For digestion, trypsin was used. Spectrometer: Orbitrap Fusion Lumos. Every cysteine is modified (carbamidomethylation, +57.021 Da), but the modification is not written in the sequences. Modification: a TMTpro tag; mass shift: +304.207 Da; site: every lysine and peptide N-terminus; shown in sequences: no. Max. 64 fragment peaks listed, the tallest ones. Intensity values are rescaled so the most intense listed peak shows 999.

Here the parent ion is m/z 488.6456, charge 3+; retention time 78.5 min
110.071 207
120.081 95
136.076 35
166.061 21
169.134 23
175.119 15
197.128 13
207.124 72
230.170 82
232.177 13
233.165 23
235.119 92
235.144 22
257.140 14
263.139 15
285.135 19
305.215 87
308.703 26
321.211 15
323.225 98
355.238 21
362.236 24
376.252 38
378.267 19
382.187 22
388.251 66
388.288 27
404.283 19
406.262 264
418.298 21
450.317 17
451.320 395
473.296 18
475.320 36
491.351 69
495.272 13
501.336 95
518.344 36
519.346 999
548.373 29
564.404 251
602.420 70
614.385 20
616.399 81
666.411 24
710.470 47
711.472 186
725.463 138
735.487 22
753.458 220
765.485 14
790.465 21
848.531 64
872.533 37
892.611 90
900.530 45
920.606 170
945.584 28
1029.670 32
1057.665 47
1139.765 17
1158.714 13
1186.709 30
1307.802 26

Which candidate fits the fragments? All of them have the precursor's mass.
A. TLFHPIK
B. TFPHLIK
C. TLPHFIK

Answer: C
Per candidate, the matched b and y ions number 8 for A, 4 for B and 11 for C.

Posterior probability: 0.99
Annotation: 110.071: immonium H | 120.081: immonium F | 207.124: int. PH-CO | 235.119: int. PH | 257.140: int. HF-CO | 285.135: int. HF | 305.215: intact tag | 378.267: a1+ | 382.187: int. PHF | 406.262: b1+ | 451.320: y1+ | 473.296: y5++ | 491.351: a2+ | 495.272: int. LPHF | 501.336: b2-H2O+ | 519.346: b2+ | 564.404: y2+ | 616.399: b3+ | 711.472: y3+ | 725.463: a4+ | 753.458: b4+ | 848.531: y4+ | 872.533: a5+ | 900.530: b5+ | 945.584: y5+